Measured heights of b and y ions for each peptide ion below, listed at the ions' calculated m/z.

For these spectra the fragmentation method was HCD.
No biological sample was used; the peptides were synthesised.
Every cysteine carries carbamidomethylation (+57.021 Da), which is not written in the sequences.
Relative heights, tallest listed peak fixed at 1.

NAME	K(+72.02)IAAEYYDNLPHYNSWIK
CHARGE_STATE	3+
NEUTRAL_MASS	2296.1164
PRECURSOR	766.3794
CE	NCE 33
m/e & Abundance & Ion \\
147.113 & 0.73 & y1 \\
260.197 & 0.35 & y2 \\
314.207 & 0.36 & b2 \\
385.245 & 0.42 & b3 \\
446.276 & 0.07 & y3 \\
522.767 & 0.11 & y8 2+ \\
533.308 & 0.11 & y4 \\
647.351 & 0.10 & y5 \\
810.414 & 0.18 & y6 \\
947.473 & 0.19 & y7 \\
992.465 & 0.10 & y16 2+ \\
1044.526 & 1.00 & y8 \\
1140.521 & 0.10 & b9 \\
1253.605 & 0.09 & b10 \\

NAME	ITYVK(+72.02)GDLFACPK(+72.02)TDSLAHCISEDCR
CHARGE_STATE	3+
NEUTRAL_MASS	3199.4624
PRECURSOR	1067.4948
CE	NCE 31
m/e & Abundance & Ion \\
175.119 & 0.45 & y1 \\
215.139 & 0.65 & b2 \\
339.197 & 0.06 & b5 2+ \\
378.202 & 0.83 & b3 \\
470.187 & 0.03 & y7 2+ \\
477.271 & 0.79 & b4 \\
574.235 & 0.02 & y9 2+ \\
677.387 & 0.44 & b5 \\
731.806 & 0.16 & y12 2+ \\
734.408 & 0.17 & b6 \\
849.435 & 0.50 & b7 \\
962.519 & 0.06 & b8 \\
970.969 & 0.06 & b16 2+ \\
1063.030 & 0.02 & b18 2+ \\
1109.588 & 0.11 & b9 \\
1176.525 & 0.06 & y19 2+ \\
1180.625 & 0.08 & b10 \\
1211.574 & 0.14 & b20 2+ \\
1262.549 & 1.00 & y21 2+ \\
1347.578 & 0.07 & y11 \\
1412.141 & 0.10 & y23 2+ \\
1433.667 & 0.03 & b24 2+ \\
1462.605 & 0.25 & y12 \\

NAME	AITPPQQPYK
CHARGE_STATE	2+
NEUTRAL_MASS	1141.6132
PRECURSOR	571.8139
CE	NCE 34
m/e & Abundance & Ion \\
147.113 & 0.21 & y1 \\
185.128 & 0.59 & b2 \\
286.176 & 0.14 & b3 \\
310.176 & 0.04 & y2 \\
380.703 & 0.21 & y6 2+ \\
407.229 & 0.22 & y3 \\
429.229 & 0.92 & y7 2+ \\
479.753 & 0.03 & y8 2+ \\
535.287 & 0.04 & y4 \\
663.346 & 0.07 & y5 \\
760.399 & 0.84 & y6 \\
833.452 & 0.08 & b8 \\
857.452 & 1.00 & y7 \\
958.499 & 0.29 & y8 \\

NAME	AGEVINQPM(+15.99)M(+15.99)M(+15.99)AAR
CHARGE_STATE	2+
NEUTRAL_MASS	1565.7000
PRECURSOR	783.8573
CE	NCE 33
m/e & Abundance & Ion \\
129.066 & 0.18 & b2 \\
175.119 & 0.13 & y1 \\
246.156 & 0.04 & y2 \\
258.108 & 1.00 & b3 \\
317.193 & 0.07 & y3 \\
357.177 & 0.59 & b4 \\
428.180 & 0.12 & y7 2+ \\
464.229 & 0.02 & y4 \\
470.261 & 0.11 & b5 \\
549.230 & 0.02 & y9 2+ \\
584.304 & 0.05 & b6 \\
611.264 & 0.03 & y5 \\
712.362 & 0.06 & b7 \\
758.299 & 0.02 & y6 \\
855.352 & 0.56 & y7 \\
983.411 & 0.10 & y8 \\
1097.454 & 0.21 & y9 \\
1210.538 & 0.09 & y10 \\

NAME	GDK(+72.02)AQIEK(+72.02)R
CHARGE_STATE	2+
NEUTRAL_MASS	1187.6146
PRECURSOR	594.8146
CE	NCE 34
m/e & Abundance & Ion \\
173.056 & 0.04 & b2 \\
175.119 & 0.21 & y1 \\
373.172 & 0.63 & b3 \\
375.235 & 0.39 & y2 \\
444.209 & 0.10 & b4 \\
504.278 & 0.41 & y3 \\
508.790 & 0.03 & y7 2+ \\
572.267 & 0.03 & b5 \\
617.362 & 0.51 & y4 \\
685.352 & 0.02 & b6 \\
745.420 & 0.75 & y5 \\
814.394 & 0.01 & b7 \\
816.457 & 1.00 & y6 \\
1016.573 & 0.08 & y7 \\

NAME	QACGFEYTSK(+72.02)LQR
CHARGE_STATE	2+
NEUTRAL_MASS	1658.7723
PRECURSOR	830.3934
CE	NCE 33
m/e & Abundance & Ion \\
175.119 & 0.34 & y1 \\
200.103 & 0.14 & b2 \\
303.178 & 0.17 & y2 \\
416.262 & 0.18 & y3 \\
417.155 & 0.13 & b4 \\
616.378 & 0.12 & y4 \\
703.410 & 0.37 & y5 \\
804.457 & 0.76 & y6 \\
967.521 & 1.00 & y7 \\
1096.563 & 0.95 & y8 \\
1243.632 & 0.27 & y9 \\
1300.653 & 0.70 & y10 \\